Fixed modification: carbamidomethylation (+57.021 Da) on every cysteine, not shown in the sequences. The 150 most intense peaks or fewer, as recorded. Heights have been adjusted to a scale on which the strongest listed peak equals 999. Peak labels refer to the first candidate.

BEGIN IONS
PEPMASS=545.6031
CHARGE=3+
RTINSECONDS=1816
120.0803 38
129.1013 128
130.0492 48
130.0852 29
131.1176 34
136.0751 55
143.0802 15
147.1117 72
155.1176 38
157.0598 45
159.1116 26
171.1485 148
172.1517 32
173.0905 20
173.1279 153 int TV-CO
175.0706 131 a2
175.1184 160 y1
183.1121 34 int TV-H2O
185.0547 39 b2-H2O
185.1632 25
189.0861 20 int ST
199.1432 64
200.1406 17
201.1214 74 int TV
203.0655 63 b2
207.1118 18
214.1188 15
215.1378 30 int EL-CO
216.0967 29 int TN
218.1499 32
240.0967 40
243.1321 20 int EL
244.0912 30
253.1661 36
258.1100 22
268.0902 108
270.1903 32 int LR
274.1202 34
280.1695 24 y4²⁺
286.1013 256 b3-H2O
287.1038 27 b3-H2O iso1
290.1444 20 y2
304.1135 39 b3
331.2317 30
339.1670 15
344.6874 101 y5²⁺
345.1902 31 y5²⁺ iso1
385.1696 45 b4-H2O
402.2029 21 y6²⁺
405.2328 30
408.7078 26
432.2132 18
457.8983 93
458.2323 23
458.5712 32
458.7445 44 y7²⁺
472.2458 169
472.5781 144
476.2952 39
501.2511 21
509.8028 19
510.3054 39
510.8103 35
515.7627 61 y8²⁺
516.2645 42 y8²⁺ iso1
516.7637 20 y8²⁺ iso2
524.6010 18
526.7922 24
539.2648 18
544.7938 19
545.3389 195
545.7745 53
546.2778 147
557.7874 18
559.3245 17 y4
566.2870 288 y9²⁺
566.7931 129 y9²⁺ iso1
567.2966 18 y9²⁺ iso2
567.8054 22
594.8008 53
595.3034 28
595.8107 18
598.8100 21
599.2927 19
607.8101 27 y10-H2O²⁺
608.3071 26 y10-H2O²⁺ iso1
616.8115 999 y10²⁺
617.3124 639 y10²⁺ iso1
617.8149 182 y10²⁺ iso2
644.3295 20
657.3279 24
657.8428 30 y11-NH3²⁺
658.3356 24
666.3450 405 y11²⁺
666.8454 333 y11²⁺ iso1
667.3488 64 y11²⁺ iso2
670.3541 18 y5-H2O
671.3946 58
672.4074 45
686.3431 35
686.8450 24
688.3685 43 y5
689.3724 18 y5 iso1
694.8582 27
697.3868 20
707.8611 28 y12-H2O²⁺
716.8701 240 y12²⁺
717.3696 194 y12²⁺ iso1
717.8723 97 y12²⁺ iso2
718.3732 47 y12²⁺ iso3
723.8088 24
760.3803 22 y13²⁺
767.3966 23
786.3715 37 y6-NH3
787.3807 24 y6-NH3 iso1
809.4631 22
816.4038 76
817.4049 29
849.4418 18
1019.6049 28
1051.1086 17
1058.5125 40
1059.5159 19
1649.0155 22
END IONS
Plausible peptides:
1) DSTVTTNIDELRDR	99%
Modified residues: none | Elemental formula: C65H111N21O28 | Theoretical neutral mass: 1633.7907 Da | Share of listed intensity explained: 63% | Bond coverage: 12 of 13 | Protein match: Nucleoporin_N domain-containing protein (npp-8, Q95Y15) | Position in protein: 1071-1084 | Protein's organism: Caenorhabditis elegans | Neutral mass: 1633.787 Da | Order not shown by the fragments: L11-R12

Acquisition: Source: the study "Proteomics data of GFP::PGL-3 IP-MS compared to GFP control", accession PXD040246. The specimen is from Caenorhabditis elegans. Experimental condition: material: embryos; treatment: heat stress (26 °C); extract: GFP-Trap immunoprecipitation. Proteins were proteolysed with trypsin. Instrument = Orbitrap Exploris 480; fragmentation = HCD.